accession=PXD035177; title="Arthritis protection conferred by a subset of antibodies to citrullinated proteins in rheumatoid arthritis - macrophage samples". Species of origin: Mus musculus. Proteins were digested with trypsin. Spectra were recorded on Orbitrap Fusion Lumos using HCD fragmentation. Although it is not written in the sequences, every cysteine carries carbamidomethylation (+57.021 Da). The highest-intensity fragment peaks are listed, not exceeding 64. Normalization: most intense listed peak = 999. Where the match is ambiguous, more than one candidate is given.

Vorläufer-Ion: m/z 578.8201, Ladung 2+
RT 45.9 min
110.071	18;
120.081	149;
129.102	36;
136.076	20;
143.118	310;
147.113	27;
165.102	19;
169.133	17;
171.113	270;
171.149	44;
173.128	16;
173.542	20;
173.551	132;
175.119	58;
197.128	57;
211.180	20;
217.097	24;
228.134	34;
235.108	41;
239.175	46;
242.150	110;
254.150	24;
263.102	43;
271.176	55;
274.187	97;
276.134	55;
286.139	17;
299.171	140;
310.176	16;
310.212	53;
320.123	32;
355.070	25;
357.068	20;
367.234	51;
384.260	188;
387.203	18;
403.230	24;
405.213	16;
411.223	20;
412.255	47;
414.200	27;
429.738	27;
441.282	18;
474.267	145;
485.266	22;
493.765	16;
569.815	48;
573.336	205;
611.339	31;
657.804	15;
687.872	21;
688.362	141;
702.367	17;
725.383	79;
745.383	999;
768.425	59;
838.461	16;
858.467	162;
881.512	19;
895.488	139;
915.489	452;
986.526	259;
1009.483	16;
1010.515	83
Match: GIAGLGDVAEVR
Probability correct: 0.99
Molecular formula: C49H85N15O17 | Calculated monoisotopic mass: 1155.6248 Da | Matched intensity: 70% | Protein's organism: Mus musculus | Residues whose order the peaks leave open: G1-I2
What each peak is:
- y1 +R, 175.119
- y2 +V, 274.187
- y3 +E, 403.230
- y4 +A, 474.267
- y5 +V, 573.336
- y6 +D, 688.362
- y7 +G, 745.383
- y8 +L, 858.467
- y8++, 429.738
- y9 +G, 915.489
- y10 +A, 986.526
- y10++, 493.765
- b2 +GI, 171.113
- b3 +A, 242.150
- b4 +G, 299.171
- b5 +L, 412.255
- a2, 143.118
- a4, 271.176
- a5, 384.260
- parent-H2O++, 569.815
- GLG internal, 228.134
- LGD internal, 286.139